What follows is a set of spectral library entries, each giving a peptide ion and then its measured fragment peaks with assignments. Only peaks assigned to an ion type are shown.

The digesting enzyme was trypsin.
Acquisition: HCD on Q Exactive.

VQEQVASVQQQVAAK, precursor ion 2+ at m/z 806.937
1. 129.1026	0.13 = y1-H2O
2. 130.0862	0.07 = y1-NH3
3. 147.1129	0.14 = y1
4. 200.1392	0.20 = a2
5. 201.1235	0.08 = y2-NH3
6. 211.1056	0.15 = b2-NH3
7. 218.1498	0.13 = y2
8. 228.1343	0.76 = b2
9. 289.1883	0.20 = y3
10. 297.1557	0.08 = internal SVQ-H2O
11. 315.1663	0.08 = internal SVQ
12. 339.1660	0.15 = b3-H2O
13. 357.1763	0.32 = b3
14. 386.1626	0.10 = internal QEQ
15. 388.2549	0.12 = y4
16. 468.2044	0.16 = b4-NH3
17. 485.2351	0.33 = b4
18. 516.3126	0.11 = y5
19. 584.3011	0.18 = b5
20. 627.3546	0.34 = y6-NH3
21. 644.3793	0.12 = y6
22. 742.3704	0.07 = b7
23. 755.3965	0.07 = y7-NH3
24. 772.4346	0.33 = y7
25. 871.5048	0.17 = y8
26. 958.5328	0.60 = y9
27. 1029.5693	1.00 = y10
28. 1128.6383	0.42 = y11
29. 1256.6974	0.17 = y12
30. 1385.7423	0.35 = y13
Conf.: almost certain

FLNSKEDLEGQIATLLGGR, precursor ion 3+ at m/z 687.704
1. 158.0930	0.03 = y1-NH3
2. 175.1189	0.12 = y1
3. 185.1287	0.05 = internal IA
4. 186.0872	0.21 = internal GQ
5. 187.1439	0.04 = internal TL-CO
6. 197.1284	0.07 = internal TL-H2O
7. 201.1231	0.09 = internal DL-CO
8. 214.1550	0.06 = internal QI-CO
9. 215.1384	0.06 = internal TL
10. 229.1186	0.02 = internal DL
11. 232.1409	0.06 = y2
12. 233.1648	0.61 = a2
13. 242.1504	0.04 = internal QI
14. 243.1344	0.04 = internal LE
15. 261.1596	0.29 = b2
16. 268.1657	0.10 = internal IAT-H2O
17. 272.1347	0.05 = y3-NH3
18. 286.1757	0.04 = internal IAT
19. 289.1617	0.46 = y3
20. 297.1198	0.06 = internal EGQ-H2O
21. 299.1723	0.07 = internal GQI
22. 315.1306	0.05 = internal EGQ
23. 335.2048	0.05 = y7-H2O 2+
24. 375.2019	0.08 = b3
25. 385.2169	0.04 = y4-NH3
26. 391.7490	0.05 = y8-H2O 2+
27. 402.2455	0.52 = y4
28. 455.7788	0.05 = y9-H2O 2+
29. 462.2353	0.05 = b4
30. 515.3295	0.30 = y5
31. 538.7666	0.14 = b9 2+
32. 567.2830	0.08 = b10 2+
33. 616.3771	1.00 = y6
34. 622.2982	0.05 = b11-H2O 2+
35. 622.7981	0.07 = b11-NH3 2+
36. 631.3071	0.21 = b11 2+
37. 669.4080	0.13 = y7-H2O
38. 670.4006	0.05 = y7-H2O iso1
39. 719.3737	0.06 = b6
40. 800.5013	0.64 = y8
41. 834.3981	0.14 = b7
42. 835.4144	0.06 = b7 iso1
43. 892.4623	0.04 = y17-NH3 2+
44. 900.9727	0.08 = y17 2+
45. 901.4800	0.12 = y17 2+ iso1
46. 911.5324	0.02 = y9-NH3
47. 928.5559	0.07 = y9
48. 947.4819	0.18 = b8
49. 968.5542	0.05 = y10-NH3
50. 985.5818	0.16 = y10
51. 1058.5228	0.02 = b9-H2O
52. 1076.5265	0.20 = b9
53. 1133.5475	0.10 = b10
54. 1243.5985	0.05 = b11-H2O
55. 1261.6090	0.34 = b11
Conf.: almost certain

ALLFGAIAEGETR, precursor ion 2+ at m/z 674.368
1. 102.0557	0.04 = imm E
2. 120.0810	0.59 = imm F
3. 157.1335	0.42 = a2
4. 175.1191	0.13 = y1
5. 185.1284	0.85 = b2
6. 199.1806	0.09 = internal LL-CO
7. 201.0862	0.03 = internal AE
8. 205.0972	0.05 = internal FG
9. 227.1746	0.05 = internal LL
10. 233.1647	0.51 = internal LF-CO
11. 242.1489	0.06 = internal GAI
12. 261.1597	0.25 = internal LF
13. 276.1342	0.10 = internal FGA
14. 276.1663	0.20 = y2
15. 298.2122	0.47 = b3
16. 313.1870	0.05 = internal GAIA
17. 318.1810	0.08 = internal LFG
18. 389.2173	0.13 = internal LFGA
19. 462.2305	0.21 = y4
20. 474.3104	0.05 = a5
21. 502.2999	0.04 = b5
22. 545.3452	0.07 = a6
23. 573.3427	0.13 = b6
24. 591.2736	0.22 = y5
25. 662.3096	0.68 = y6
26. 775.3941	0.50 = y7
27. 846.4303	0.25 = y8
28. 886.4272	0.02 = y9-NH3
29. 903.4526	1.00 = y9
30. 1050.5197	0.79 = y10
31. 1163.6055	0.19 = y11
Conf.: almost certain

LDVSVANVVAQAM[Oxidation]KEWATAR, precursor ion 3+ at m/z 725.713
1. 159.1129	0.10 = internal VS-CO
2. 169.0967	0.07 = internal VS-H2O
3. 175.1187	0.09 = y1
4. 186.0874	0.10 = internal AN
5. 187.1075	0.25 = internal VS
6. 201.1233	0.32 = a2
7. 214.1191	0.07 = internal NV
8. 215.1028	0.04 = internal DV
9. 229.1181	0.73 = b2
10. 240.1335	0.04 = internal KE-H2O
11. 258.1447	0.04 = internal KE
12. 268.1655	0.13 = internal VSV-H2O
13. 284.1240	0.10 = internal DVS-H2O
14. 285.1554	0.20 = internal VAN
15. 286.1767	0.03 = internal VSV
16. 300.1920	0.05 = a3
17. 302.1343	0.07 = internal DVS
18. 313.1877	0.04 = internal NVV
19. 328.1863	0.21 = b3
20. 372.1875	0.06 = internal SVAN
21. 384.2264	0.12 = internal VANV
22. 397.2078	0.44 = b4-H2O
23. 415.2182	0.20 = b4
24. 496.2772	0.08 = b5-H2O
25. 514.2874	0.03 = b5
26. 540.2729	0.04 = y9 2+
27. 595.2917	0.02 = y10-H2O 2+
28. 595.7864	0.06 = y10-NH3 2+
29. 607.8189	0.05 = y11-CH4SO 2+
30. 639.8181	0.17 = y11 2+
31. 657.3510	0.12 = y12-CH4SO 2+
32. 689.3513	0.37 = y12 2+
33. 706.8865	0.05 = y13-CH4SO 2+
34. 707.3854	0.05 = y13-CH4SO 2+ iso1
35. 733.3652	0.16 = y6
36. 738.8831	0.16 = y13 2+
37. 763.9058	0.12 = y14-CH4SO 2+
38. 795.9054	0.36 = y14 2+
39. 799.4246	0.34 = y15-CH4SO 2+
40. 822.4196	0.03 = y15-H2O 2+
41. 822.9137	0.04 = y15-NH3 2+
42. 823.4262	0.05 = y15-NH3 2+ iso1
43. 831.4245	1.00 = y15 2+
44. 848.9586	0.15 = y16-CH4SO 2+
45. 861.4592	0.09 = y7
46. 880.9590	0.33 = y16 2+
47. 892.4760	0.28 = y17-CH4SO 2+
48. 915.9604	0.07 = y17-NH3 2+
49. 924.4750	0.87 = y17 2+
50. 942.0154	0.12 = y18-CH4SO 2+
51. 944.4939	0.06 = y8-CH4SO
52. 965.4962	0.04 = b18 2+
53. 974.0081	0.37 = y18 2+
54. 999.5193	0.05 = y19-CH4SO 2+
55. 1008.4890	0.09 = y8
56. 1015.5444	0.07 = y9-CH4SO
57. 1031.5254	0.20 = y19 2+
58. 1079.5273	0.18 = y9
59. 1143.5824	0.08 = y10-CH4SO
60. 1207.5876	0.15 = y10
61. 1214.6276	0.12 = y11-CH4SO
62. 1278.6244	0.30 = y11
63. 1313.6936	0.08 = y12-CH4SO
64. 1377.6925	0.16 = y12
Conf.: almost certain